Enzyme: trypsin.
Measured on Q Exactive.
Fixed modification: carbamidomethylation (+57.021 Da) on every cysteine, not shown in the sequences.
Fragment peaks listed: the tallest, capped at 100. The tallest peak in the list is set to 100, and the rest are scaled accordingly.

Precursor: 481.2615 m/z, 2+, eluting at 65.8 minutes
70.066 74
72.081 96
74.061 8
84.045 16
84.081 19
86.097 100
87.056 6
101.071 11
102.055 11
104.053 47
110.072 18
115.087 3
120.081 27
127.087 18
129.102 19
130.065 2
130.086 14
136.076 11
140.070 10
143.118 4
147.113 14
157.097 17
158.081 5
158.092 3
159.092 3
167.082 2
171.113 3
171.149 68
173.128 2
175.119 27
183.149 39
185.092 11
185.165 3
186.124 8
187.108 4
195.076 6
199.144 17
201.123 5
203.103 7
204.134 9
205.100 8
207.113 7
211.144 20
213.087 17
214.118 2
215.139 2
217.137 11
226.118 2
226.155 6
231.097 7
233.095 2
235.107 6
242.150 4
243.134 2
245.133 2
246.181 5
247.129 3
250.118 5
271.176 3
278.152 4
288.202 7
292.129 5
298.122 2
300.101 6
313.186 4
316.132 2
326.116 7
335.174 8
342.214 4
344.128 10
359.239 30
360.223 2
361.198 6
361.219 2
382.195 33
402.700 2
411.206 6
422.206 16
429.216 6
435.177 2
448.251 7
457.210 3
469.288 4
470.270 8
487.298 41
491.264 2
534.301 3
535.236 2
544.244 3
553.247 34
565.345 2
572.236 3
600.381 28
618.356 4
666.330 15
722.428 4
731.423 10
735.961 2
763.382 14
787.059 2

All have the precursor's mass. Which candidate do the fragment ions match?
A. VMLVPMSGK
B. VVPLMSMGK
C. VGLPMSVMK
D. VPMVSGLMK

VVPLMSMGK, candidate B. The b and y ions that match come to 4 for A, 9 for B, 3 for C and 3 for D.

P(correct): 90%
Marked peaks:
70.07,immonium P
72.08,immonium V
84.08,immonium K-NH3
86.10,immonium L/I
104.05,immonium M
129.10,y1-H2O
130.09,y1-NH3
147.11,y1
171.15,a2
183.15,int(PL-CO)
186.12,y2-H2O
187.11,y2-NH3
199.14,b2
204.13,y2
211.14,int(PL)
217.14,int(LM-CO)
245.13,int(LM)
335.17,y3
382.20,y7++
422.21,y4
429.22,int(PLMS)
535.24,y5-H2O
553.25,y5
666.33,y6
763.38,y7
Looks chimeric with: ETMLQALR (2+, m/z 481.26): y1 175.12, b2 231.10, y2 288.20, y3 359.24, y4 487.30, y5 600.38, y6 731.42